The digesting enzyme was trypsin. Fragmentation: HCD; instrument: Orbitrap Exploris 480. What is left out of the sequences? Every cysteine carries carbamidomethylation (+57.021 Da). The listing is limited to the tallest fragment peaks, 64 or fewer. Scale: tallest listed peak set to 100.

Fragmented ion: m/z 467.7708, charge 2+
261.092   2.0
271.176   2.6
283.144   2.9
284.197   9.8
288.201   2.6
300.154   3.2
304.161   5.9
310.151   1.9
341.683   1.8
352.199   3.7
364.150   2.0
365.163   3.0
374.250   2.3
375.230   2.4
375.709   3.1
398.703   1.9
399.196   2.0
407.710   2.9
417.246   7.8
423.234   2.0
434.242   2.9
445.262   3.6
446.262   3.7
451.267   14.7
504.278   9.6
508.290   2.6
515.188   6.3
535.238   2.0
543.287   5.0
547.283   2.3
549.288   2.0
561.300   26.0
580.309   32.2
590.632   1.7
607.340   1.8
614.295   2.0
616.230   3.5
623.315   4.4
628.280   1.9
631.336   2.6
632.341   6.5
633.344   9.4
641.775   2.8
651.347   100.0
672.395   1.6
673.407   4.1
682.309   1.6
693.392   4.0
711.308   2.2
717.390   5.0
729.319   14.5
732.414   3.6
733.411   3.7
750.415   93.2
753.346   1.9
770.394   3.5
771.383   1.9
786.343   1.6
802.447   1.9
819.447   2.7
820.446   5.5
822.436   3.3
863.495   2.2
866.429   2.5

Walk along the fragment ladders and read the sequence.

Precursor at m/z 467.7708 and 2+, hence neutral mass 933.527 Da.

Series: y; read from: C-terminus; start: water plus a proton (19.018):
y2 288.201: +269.183 = possibly L/I + R (order not shown)
y3 451.267: +163.066 = Y
y4 580.309: +129.042 = E
y5 651.347: +71.038 = A
y6 750.415: +99.068 = V
y7 863.495: +113.080 = L/I
The last y ion falls 71.04 short of MH+, which corresponds to A

Partial sequence: ALVAEY[269.183]. Mass does not tell L from I, so L stands for either.

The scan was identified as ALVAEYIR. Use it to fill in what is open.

Gap 269.183 -> IR (269.185)
Its calculated mass is 933.528 Da, and the precursor gives 933.527.

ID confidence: firm
Marked peaks:
288.201: y(2)
451.267: y(3)
580.309: y(4)
651.347: y(5)
750.415: y(6)
375.709: y(6)++
863.495: y(7)
284.197: b(3)
271.176: y(2)-NH3
434.242: y(3)-NH3
300.154: internal-VAE
364.150: internal-AEY
Probable co-eluting peptide: LTHFDDLGSLER [z=3] - y(2) 304.161, b(3) 352.199, y(3) 417.246, y(4) 504.278, y(5) 561.300, b(5) 614.295, b(6) 729.319